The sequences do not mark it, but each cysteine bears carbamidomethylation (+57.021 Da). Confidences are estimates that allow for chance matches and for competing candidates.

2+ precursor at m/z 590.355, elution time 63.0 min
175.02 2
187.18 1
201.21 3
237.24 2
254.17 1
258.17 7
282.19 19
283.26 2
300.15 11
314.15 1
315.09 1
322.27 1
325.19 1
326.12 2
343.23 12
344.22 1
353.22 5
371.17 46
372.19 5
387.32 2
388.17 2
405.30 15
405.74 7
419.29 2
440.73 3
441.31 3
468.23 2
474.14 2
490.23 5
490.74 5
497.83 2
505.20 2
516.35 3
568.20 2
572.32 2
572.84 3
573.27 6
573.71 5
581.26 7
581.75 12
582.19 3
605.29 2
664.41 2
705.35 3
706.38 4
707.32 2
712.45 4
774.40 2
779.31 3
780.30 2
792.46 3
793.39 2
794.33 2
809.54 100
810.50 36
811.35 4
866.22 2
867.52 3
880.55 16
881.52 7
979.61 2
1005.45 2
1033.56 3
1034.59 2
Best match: LSVAPPVQQIK
Chance of being right: 99%
Mods: none
Explained intensity: 70%
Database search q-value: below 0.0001
Protein match: K Homology domain-containing protein (AB1Y20_010842, A0AB34IPN5)
Residues: 188-198
Order taken from the database: L1-S2, P6-V7, Q9-I10
Annotation: y7 = 809.54, b4 = 371.17, y7 iso1 = 810.50, b3-H2O = 282.19, y8 = 880.55, y7++ = 405.30, a4 = 343.23, b3 = 300.15, y8 iso1 = 881.52, b4-H2O = 353.22, b4 iso1 = 372.19, y6 = 712.45, y8++ = 440.73, b10 = 1033.56, b2 = 201.21, y4 = 516.35, b5 = 468.23, y3 = 388.17, y9 = 979.61, b10 iso1 = 1034.59, b7 = 664.41

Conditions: Sampled organism(s): Prymnesium parvum. Experimental condition: strain: 12B1; material: lyophilized cell pellet; extract: tryptic peptides (urea/SDS lysate). Digest: trypsin. Fragmentation: CID; instrument: Orbitrap Fusion. Fragments were measured at unit resolution, so match them within 0.5 m/z.